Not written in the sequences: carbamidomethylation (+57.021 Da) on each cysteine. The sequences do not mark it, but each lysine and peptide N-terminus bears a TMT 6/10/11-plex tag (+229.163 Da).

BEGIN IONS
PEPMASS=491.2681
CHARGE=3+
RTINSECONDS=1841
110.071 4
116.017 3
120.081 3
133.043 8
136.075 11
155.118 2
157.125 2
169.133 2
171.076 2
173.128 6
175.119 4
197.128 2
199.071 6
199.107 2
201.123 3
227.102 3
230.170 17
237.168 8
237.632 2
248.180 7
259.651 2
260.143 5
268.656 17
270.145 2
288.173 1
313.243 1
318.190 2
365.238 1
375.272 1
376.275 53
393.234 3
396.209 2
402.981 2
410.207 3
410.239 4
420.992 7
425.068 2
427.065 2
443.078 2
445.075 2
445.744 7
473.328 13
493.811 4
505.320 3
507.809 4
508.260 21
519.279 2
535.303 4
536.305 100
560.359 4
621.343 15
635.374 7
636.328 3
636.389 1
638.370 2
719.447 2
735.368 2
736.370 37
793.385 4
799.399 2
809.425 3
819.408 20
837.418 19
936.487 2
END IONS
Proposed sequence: YDLDTVCK
Match confidence: near certain, 99%
Mass error: +2.1 ppm
Explained intensity: 72%
Bonds covered: 7 of 7
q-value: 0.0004
Protein match: Formate dehydrogenase-N subunit alpha (fdnG, A0A6P1ZH23)
Position in protein: 367-374
Neutral mass: 1470.782 Da
Fragment assignments:
- 133.043: imm C(cam)
- 136.075: imm Y
- 173.128: internal TV-CO
- 201.123: internal TV
- 230.170: cleaved tag
- 260.143: y2-NH3++
- 268.656: y2++
- 318.190: y3++
- 365.238: a1+
- 376.275: y1+
- 393.234: b1+
- 508.260: b2+
- 519.279: y2-NH3+
- 536.305: y2+
- 621.343: b3+
- 635.374: y3+
- 736.370: b4+
- 809.425: a5+
- 819.408: b5-H2O+
- 837.418: b5+
- 936.487: b6+

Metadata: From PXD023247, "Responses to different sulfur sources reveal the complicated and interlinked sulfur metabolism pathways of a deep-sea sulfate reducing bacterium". Species of origin: Oceanidesulfovibrio marinus. The sample: run type: fraction series; strain: CS1; material: cells. The proteins were cleaved with trypsin. Data were collected with HCD fragmentation on Q Exactive Plus.